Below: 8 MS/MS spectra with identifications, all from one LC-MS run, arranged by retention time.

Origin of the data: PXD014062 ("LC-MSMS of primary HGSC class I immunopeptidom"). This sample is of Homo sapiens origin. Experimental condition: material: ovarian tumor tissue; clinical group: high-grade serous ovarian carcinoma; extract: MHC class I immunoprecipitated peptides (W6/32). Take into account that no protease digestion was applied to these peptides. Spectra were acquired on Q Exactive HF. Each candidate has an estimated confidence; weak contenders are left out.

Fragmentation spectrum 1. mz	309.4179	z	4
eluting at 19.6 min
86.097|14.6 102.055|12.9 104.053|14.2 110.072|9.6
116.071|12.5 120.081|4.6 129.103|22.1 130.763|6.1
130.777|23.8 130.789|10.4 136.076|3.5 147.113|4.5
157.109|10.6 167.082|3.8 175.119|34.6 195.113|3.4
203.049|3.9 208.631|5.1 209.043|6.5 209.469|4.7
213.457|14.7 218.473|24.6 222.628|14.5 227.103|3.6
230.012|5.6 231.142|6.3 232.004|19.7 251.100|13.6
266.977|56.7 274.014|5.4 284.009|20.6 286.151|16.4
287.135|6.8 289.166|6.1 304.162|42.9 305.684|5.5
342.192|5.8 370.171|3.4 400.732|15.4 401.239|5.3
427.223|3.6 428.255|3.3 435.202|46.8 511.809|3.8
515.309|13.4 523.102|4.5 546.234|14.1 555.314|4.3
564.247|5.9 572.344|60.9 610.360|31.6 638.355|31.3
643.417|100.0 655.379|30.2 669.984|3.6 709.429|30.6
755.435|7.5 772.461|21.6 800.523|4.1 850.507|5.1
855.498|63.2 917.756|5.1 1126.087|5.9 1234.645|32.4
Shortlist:
1. RRMKVEMER - 0.99
Matched peaks:
86.097|14.6(?) 102.055|12.9(Imm-E) 104.053|14.2(Imm-M) 110.072|9.6(?)
116.071|12.5(?) 120.081|4.6(?) 129.103|22.1(?) 130.763|6.1(?)
130.777|23.8(?) 130.789|10.4(?) 136.076|3.5(?) 147.113|4.5(?)
157.109|10.6(b2 2+) 167.082|3.8(?) 175.119|34.6(y1) 195.113|3.4(?)
203.049|3.9(?) 208.631|5.1(?) 209.043|6.5(?) 209.469|4.7(?)
213.457|14.7(?) 218.473|24.6(?) 222.628|14.5(b3 2+) 227.103|3.6(?)
230.012|5.6(?) 231.142|6.3(?) 232.004|19.7(?) 251.100|13.6(?)
266.977|56.7(?) 274.014|5.4(?) 284.009|20.6(?) 286.151|16.4(y2-H2O)
287.135|6.8(y2-NH3) 289.166|6.1(?) 304.162|42.9(y2) 305.684|5.5(?)
342.192|5.8(?) 370.171|3.4(?) 400.732|15.4(b6 2+) 401.239|5.3(?)
427.223|3.6(b3-NH3) 428.255|3.3(?) 435.202|46.8(y3) 511.809|3.8(?)
515.309|13.4(?) 523.102|4.5(?) 546.234|14.1(y4-H2O) 555.314|4.3(b4-NH3)
564.247|5.9(y4) 572.344|60.9(b4) 610.360|31.6(?) 638.355|31.3(?)
643.417|100.0(?) 655.379|30.2(?) 669.984|3.6(?) 709.429|30.6(?)
755.435|7.5(?) 772.461|21.6(?) 800.523|4.1(?) 850.507|5.1(?)
855.498|63.2(?) 917.756|5.1(?) 1126.087|5.9(?) 1234.645|32.4(p)

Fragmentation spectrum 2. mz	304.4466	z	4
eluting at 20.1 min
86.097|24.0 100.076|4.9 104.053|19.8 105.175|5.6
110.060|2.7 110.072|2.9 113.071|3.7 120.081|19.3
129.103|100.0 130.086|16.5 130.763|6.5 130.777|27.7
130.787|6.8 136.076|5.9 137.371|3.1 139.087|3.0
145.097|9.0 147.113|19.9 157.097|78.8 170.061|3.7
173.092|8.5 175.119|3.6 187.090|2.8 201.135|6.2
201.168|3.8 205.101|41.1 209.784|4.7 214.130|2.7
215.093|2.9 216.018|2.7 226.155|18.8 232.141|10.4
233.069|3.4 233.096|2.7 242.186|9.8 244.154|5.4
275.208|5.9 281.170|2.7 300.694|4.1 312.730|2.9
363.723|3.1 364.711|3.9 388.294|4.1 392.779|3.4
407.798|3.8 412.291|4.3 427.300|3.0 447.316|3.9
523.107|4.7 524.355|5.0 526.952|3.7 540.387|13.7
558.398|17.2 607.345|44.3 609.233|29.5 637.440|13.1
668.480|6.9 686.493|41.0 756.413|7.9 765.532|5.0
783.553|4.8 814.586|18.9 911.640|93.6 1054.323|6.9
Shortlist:
1. ATMPKKGILKK - 0.99
Matched peaks:
86.097|24.0(Imm-L/I) 100.076|4.9(?) 104.053|19.8(Imm-M) 105.175|5.6(?)
110.060|2.7(?) 110.072|2.9(?) 113.071|3.7(?) 120.081|19.3(?)
129.103|100.0(y1-H2O) 130.086|16.5(y1-NH3) 130.763|6.5(?) 130.777|27.7(?)
130.787|6.8(?) 136.076|5.9(?) 137.371|3.1(?) 139.087|3.0(?)
145.097|9.0(a2) 147.113|19.9(y1) 157.097|78.8(?) 170.061|3.7(?)
173.092|8.5(b2) 175.119|3.6(?) 187.090|2.8(?) 201.135|6.2(?)
201.168|3.8(?) 205.101|41.1(?) 209.784|4.7(?) 214.130|2.7(?)
215.093|2.9(?) 216.018|2.7(?) 226.155|18.8(?) 232.141|10.4(?)
233.069|3.4(?) 233.096|2.7(?) 242.186|9.8(?) 244.154|5.4(?)
275.208|5.9(y2) 281.170|2.7(?) 300.694|4.1(?) 312.730|2.9(?)
363.723|3.1(?) 364.711|3.9(?) 388.294|4.1(y3) 392.779|3.4(?)
407.798|3.8(y7 2+) 412.291|4.3(KGIL internal) 427.300|3.0(KKGI internal) 447.316|3.9(?)
523.107|4.7(?) 524.355|5.0(PKKGI internal) 526.952|3.7(?) 540.387|13.7(?)
558.398|17.2(y5) 607.345|44.3(?) 609.233|29.5(?) 637.440|13.1(PKKGIL internal)
668.480|6.9(?) 686.493|41.0(y6) 756.413|7.9(?) 765.532|5.0(?)
783.553|4.8(?) 814.586|18.9(y7) 911.640|93.6(y8) 1054.323|6.9(?)

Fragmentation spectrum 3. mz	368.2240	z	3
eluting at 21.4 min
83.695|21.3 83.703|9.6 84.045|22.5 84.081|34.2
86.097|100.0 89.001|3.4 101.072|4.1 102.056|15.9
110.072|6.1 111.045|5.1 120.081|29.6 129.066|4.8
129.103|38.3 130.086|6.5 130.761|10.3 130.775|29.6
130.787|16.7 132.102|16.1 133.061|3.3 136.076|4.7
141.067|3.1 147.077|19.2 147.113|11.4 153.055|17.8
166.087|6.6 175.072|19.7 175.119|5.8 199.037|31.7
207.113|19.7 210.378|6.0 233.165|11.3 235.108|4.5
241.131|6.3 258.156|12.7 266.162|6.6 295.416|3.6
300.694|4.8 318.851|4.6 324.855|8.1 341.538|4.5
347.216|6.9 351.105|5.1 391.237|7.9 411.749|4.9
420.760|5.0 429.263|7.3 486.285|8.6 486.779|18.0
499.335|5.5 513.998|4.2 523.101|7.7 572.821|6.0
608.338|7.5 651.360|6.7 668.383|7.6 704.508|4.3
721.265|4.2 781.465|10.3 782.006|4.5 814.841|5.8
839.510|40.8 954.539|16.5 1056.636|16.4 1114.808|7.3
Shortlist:
1. TRLKTKENL - 0.99
Matched peaks:
83.695|21.3(?) 83.703|9.6(?) 84.045|22.5(Imm-E-H2O) 84.081|34.2(Imm-K-NH3)
86.097|100.0(Imm-L/I) 89.001|3.4(?) 101.072|4.1(?) 102.056|15.9(Imm-E)
110.072|6.1(?) 111.045|5.1(?) 120.081|29.6(?) 129.066|4.8(?)
129.103|38.3(?) 130.086|6.5(?) 130.761|10.3(?) 130.775|29.6(?)
130.787|16.7(?) 132.102|16.1(y1) 133.061|3.3(?) 136.076|4.7(?)
141.067|3.1(?) 147.077|19.2(?) 147.113|11.4(?) 153.055|17.8(?)
166.087|6.6(?) 175.072|19.7(?) 175.119|5.8(?) 199.037|31.7(?)
207.113|19.7(?) 210.378|6.0(?) 233.165|11.3(?) 235.108|4.5(?)
241.131|6.3(b2-NH3) 258.156|12.7(b2) 266.162|6.6(?) 295.416|3.6(?)
300.694|4.8(b5 2+) 318.851|4.6(?) 324.855|8.1(?) 341.538|4.5(?)
347.216|6.9(?) 351.105|5.1(?) 391.237|7.9(?) 411.749|4.9(?)
420.760|5.0(?) 429.263|7.3(b7 2+) 486.285|8.6(b8 2+) 486.779|18.0(?)
499.335|5.5(b4) 513.998|4.2(?) 523.101|7.7(?) 572.821|6.0(?)
608.338|7.5(?) 651.360|6.7(?) 668.383|7.6(?) 704.508|4.3(?)
721.265|4.2(?) 781.465|10.3(?) 782.006|4.5(?) 814.841|5.8(?)
839.510|40.8(b7-H2O) 954.539|16.5(b8-NH3) 1056.636|16.4(?) 1114.808|7.3(?)

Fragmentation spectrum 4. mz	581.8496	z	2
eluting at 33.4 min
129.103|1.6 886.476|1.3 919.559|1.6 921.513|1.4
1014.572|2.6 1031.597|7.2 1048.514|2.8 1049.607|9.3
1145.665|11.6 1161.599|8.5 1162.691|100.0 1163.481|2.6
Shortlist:
1. SRMIRKMKL - 0.90
Matched peaks:
129.103|1.6(?) 886.476|1.3(b7-NH3) 919.559|1.6(y7) 921.513|1.4(?)
1014.572|2.6(b8-NH3) 1031.597|7.2(b8) 1048.514|2.8(?) 1049.607|9.3(?)
1145.665|11.6(?) 1161.599|8.5(?) 1162.691|100.0(p) 1163.481|2.6(?)

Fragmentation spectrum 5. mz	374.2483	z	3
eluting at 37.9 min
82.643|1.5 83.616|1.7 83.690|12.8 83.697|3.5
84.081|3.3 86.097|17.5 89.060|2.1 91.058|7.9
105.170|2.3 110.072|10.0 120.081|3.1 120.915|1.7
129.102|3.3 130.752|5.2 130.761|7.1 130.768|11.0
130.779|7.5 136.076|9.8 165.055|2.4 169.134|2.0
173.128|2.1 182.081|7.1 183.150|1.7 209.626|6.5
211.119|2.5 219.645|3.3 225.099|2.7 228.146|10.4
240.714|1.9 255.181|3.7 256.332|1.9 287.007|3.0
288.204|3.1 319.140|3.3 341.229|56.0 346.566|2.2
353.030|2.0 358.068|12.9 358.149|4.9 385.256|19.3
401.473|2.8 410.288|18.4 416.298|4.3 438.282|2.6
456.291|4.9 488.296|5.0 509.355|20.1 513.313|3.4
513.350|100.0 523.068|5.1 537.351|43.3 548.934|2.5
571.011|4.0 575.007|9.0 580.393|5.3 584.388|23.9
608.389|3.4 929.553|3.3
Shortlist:
1. ARLPVAPLRK - 0.99
Matched peaks:
82.643|1.5(?) 83.616|1.7(?) 83.690|12.8(?) 83.697|3.5(?)
84.081|3.3(Imm-K-NH3) 86.097|17.5(Imm-L/I) 89.060|2.1(?) 91.058|7.9(?)
105.170|2.3(?) 110.072|10.0(?) 120.081|3.1(?) 120.915|1.7(?)
129.102|3.3(y1-H2O) 130.752|5.2(?) 130.761|7.1(?) 130.768|11.0(?)
130.779|7.5(?) 136.076|9.8(?) 165.055|2.4(?) 169.134|2.0(?)
173.128|2.1(?) 182.081|7.1(?) 183.150|1.7(?) 209.626|6.5(?)
211.119|2.5(b2-NH3) 219.645|3.3(b4 2+) 225.099|2.7(?) 228.146|10.4(b2)
240.714|1.9(?) 255.181|3.7(?) 256.332|1.9(?) 287.007|3.0(?)
288.204|3.1(?) 319.140|3.3(?) 341.229|56.0(b3) 346.566|2.2(?)
353.030|2.0(?) 358.068|12.9(?) 358.149|4.9(?) 385.256|19.3(?)
401.473|2.8(?) 410.288|18.4(a4) 416.298|4.3(y3) 438.282|2.6(b4)
456.291|4.9(?) 488.296|5.0(?) 509.355|20.1(a5) 513.313|3.4(?)
513.350|100.0(y4) 523.068|5.1(?) 537.351|43.3(b5) 548.934|2.5(?)
571.011|4.0(?) 575.007|9.0(?) 580.393|5.3(a6) 584.388|23.9(y5)
608.389|3.4(b6) 929.553|3.3(?)

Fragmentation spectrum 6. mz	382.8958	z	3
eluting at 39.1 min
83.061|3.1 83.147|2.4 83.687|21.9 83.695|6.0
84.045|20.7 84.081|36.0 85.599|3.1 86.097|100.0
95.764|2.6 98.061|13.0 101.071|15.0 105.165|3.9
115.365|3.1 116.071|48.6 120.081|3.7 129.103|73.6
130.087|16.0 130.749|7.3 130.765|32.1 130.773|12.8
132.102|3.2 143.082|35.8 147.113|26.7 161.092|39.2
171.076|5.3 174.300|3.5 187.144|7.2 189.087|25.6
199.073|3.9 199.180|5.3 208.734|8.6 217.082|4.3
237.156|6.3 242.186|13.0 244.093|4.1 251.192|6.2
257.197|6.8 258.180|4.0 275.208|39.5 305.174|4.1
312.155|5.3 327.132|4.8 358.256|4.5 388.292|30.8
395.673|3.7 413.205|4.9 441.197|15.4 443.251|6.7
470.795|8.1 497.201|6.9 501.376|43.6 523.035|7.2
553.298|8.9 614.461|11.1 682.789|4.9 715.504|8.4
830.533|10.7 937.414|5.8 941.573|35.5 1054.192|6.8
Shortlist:
1. STQDTLLIKK - 0.99
Matched peaks:
83.061|3.1(?) 83.147|2.4(?) 83.687|21.9(?) 83.695|6.0(?)
84.045|20.7(Imm-Q-NH3) 84.081|36.0(Imm-K-NH3) 85.599|3.1(?) 86.097|100.0(Imm-L/I)
95.764|2.6(?) 98.061|13.0(?) 101.071|15.0(Imm-Q) 105.165|3.9(?)
115.365|3.1(?) 116.071|48.6(?) 120.081|3.7(?) 129.103|73.6(y1-H2O)
130.087|16.0(y1-NH3) 130.749|7.3(?) 130.765|32.1(?) 130.773|12.8(?)
132.102|3.2(?) 143.082|35.8(?) 147.113|26.7(y1) 161.092|39.2(a2)
171.076|5.3(b2-H2O) 174.300|3.5(?) 187.144|7.2(?) 189.087|25.6(b2)
199.073|3.9(DT-H2O internal) 199.180|5.3(?) 208.734|8.6(?) 217.082|4.3(DT internal)
237.156|6.3(?) 242.186|13.0(IK internal) 244.093|4.1(QD internal) 251.192|6.2(y4 2+)
257.197|6.8(y2-H2O) 258.180|4.0(y2-NH3) 275.208|39.5(y2) 305.174|4.1(?)
312.155|5.3(?) 327.132|4.8(?) 358.256|4.5(y6 2+) 388.292|30.8(y3)
395.673|3.7(?) 413.205|4.9(?) 441.197|15.4(?) 443.251|6.7(DTLL internal)
470.795|8.1(y8-H2O 2+) 497.201|6.9(?) 501.376|43.6(y4) 523.035|7.2(?)
553.298|8.9(?) 614.461|11.1(y5) 682.789|4.9(?) 715.504|8.4(y6)
830.533|10.7(y7) 937.414|5.8(?) 941.573|35.5(y8-NH3) 1054.192|6.8(?)

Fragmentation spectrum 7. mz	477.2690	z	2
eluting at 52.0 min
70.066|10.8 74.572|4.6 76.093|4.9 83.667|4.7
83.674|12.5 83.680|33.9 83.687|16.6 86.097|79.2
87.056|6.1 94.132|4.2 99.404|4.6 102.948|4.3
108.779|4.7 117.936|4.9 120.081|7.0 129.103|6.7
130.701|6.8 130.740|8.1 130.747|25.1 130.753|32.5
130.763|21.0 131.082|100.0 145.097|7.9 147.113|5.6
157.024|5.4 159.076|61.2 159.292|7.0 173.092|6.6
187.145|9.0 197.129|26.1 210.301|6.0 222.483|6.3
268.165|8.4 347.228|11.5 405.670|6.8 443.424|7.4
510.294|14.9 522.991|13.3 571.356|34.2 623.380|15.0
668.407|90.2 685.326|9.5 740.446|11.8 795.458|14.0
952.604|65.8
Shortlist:
1. GTTAYISLK - 0.95
Matched peaks:
70.066|10.8(?) 74.572|4.6(?) 76.093|4.9(?) 83.667|4.7(?)
83.674|12.5(?) 83.680|33.9(?) 83.687|16.6(?) 86.097|79.2(Imm-L/I)
87.056|6.1(?) 94.132|4.2(?) 99.404|4.6(?) 102.948|4.3(?)
108.779|4.7(?) 117.936|4.9(?) 120.081|7.0(?) 129.103|6.7(y1-H2O)
130.701|6.8(?) 130.740|8.1(?) 130.747|25.1(?) 130.753|32.5(?)
130.763|21.0(?) 131.082|100.0(a2) 145.097|7.9(?) 147.113|5.6(y1)
157.024|5.4(?) 159.076|61.2(b2) 159.292|7.0(?) 173.092|6.6(?)
187.145|9.0(?) 197.129|26.1(?) 210.301|6.0(?) 222.483|6.3(?)
268.165|8.4(?) 347.228|11.5(y3) 405.670|6.8(?) 443.424|7.4(?)
510.294|14.9(?) 522.991|13.3(?) 571.356|34.2(?) 623.380|15.0(y5)
668.407|90.2(?) 685.326|9.5(?) 740.446|11.8(?) 795.458|14.0(y7)
952.604|65.8(?)

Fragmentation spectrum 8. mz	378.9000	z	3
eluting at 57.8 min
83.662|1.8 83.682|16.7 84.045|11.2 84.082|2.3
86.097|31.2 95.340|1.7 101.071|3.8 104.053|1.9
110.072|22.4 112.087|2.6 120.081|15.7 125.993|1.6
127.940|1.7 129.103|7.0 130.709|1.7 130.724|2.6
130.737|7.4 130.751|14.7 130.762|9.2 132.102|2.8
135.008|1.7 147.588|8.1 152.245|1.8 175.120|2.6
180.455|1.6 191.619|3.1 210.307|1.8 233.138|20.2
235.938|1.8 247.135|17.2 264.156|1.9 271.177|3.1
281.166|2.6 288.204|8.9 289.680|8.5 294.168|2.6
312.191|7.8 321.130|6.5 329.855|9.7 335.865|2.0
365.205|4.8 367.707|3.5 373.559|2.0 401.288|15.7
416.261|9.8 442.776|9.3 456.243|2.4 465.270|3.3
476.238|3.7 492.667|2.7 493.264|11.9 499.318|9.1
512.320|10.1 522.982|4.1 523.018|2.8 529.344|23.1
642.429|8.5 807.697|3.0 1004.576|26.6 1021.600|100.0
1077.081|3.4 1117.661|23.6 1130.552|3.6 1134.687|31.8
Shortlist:
1. HRAQLQIRI - 0.99
Matched peaks:
83.662|1.8(?) 83.682|16.7(?) 84.045|11.2(Imm-Q-NH3) 84.082|2.3(?)
86.097|31.2(Imm-L/I) 95.340|1.7(?) 101.071|3.8(Imm-Q) 104.053|1.9(?)
110.072|22.4(Imm-H) 112.087|2.6(Imm-R-NH3) 120.081|15.7(?) 125.993|1.6(?)
127.940|1.7(?) 129.103|7.0(?) 130.709|1.7(?) 130.724|2.6(?)
130.737|7.4(?) 130.751|14.7(?) 130.762|9.2(?) 132.102|2.8(y1)
135.008|1.7(?) 147.588|8.1(b2 2+) 152.245|1.8(?) 175.120|2.6(?)
180.455|1.6(?) 191.619|3.1(?) 210.307|1.8(?) 233.138|20.2(?)
235.938|1.8(?) 247.135|17.2(b4 2+) 264.156|1.9(?) 271.177|3.1(y2-NH3)
281.166|2.6(?) 288.204|8.9(y2) 289.680|8.5(?) 294.168|2.6(b2)
312.191|7.8(?) 321.130|6.5(?) 329.855|9.7(?) 335.865|2.0(?)
365.205|4.8(b3) 367.707|3.5(b6 2+) 373.559|2.0(?) 401.288|15.7(y3)
416.261|9.8(?) 442.776|9.3(?) 456.243|2.4(?) 465.270|3.3(a4)
476.238|3.7(b4-NH3) 492.667|2.7(?) 493.264|11.9(b4) 499.318|9.1(y8 2+)
512.320|10.1(y4-NH3) 522.982|4.1(?) 523.018|2.8(?) 529.344|23.1(y4)
642.429|8.5(y5) 807.697|3.0(?) 1004.576|26.6(?) 1021.600|100.0(?)
1077.081|3.4(?) 1117.661|23.6(?) 1130.552|3.6(?) 1134.687|31.8(p)